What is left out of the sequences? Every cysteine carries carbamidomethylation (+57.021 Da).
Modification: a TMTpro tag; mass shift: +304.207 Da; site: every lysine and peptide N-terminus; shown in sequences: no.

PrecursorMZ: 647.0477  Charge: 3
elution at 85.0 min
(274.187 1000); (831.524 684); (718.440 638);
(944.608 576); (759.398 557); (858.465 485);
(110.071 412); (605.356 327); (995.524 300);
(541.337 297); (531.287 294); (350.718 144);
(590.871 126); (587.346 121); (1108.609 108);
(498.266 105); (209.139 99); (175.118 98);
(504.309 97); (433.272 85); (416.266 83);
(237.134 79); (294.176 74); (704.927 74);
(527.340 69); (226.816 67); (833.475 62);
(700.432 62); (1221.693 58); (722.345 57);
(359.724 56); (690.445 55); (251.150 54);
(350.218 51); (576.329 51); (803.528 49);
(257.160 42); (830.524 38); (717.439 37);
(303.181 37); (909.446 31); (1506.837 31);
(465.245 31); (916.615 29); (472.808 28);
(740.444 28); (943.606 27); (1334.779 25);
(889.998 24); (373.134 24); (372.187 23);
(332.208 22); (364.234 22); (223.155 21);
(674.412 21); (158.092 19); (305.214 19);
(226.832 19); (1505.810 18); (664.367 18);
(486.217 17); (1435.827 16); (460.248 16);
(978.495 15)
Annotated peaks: 110.071 (Imm-H), 158.092 (y1-NH3), 175.118 (y1), 209.139 (internal HV-CO), 223.155 (internal LH-CO), 237.134 (internal HV), 251.150 (internal LH), 257.160 (y2-NH3), 274.187 (y2), 305.214 (intact tag), 350.218 (internal LHV), 364.234 (internal LLH), 372.187 (y3-NH3), 373.134 (internal DAAD), 433.272 (b1), 460.248 (y4), 465.245 (internal HVID), 498.266 (y9(2+)), 504.309 (b2), 531.287 (y5), 541.337 (b7(2+)), 587.346 (b3-H2O), 590.871 (b8(2+)), 605.356 (b3), 690.445 (a4), 700.432 (b4-H2O), 704.927 (b10(2+)), 718.440 (b4), 740.444 (b11(2+)), 759.398 (y7), 803.528 (a5), 831.524 (b5), 833.475 (b13(2+)), 858.465 (y8), 916.615 (a6), 944.608 (b6), 978.495 (y9-NH3), 995.524 (y9), 1108.609 (y10), 1221.693 (y11), 1334.779 (y12), 1435.827 (y13)
Plausible peptides:
1. QATLLLHVIDAADVR (confidence 99%)
PTMs: only the fixed ones; Formula: C80[13C]7H148N22[15N]2O25; Monoisotopic mass: 1938.1223 Da; Error: -0.5 ppm; Share of listed intensity explained: 88%; Cleavages seen: 12 of 14; Measured neutral mass: 1938.121 Da

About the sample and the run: Protein digestion was performed with trypsin. The instrument in this experiment was Orbitrap Fusion Lumos.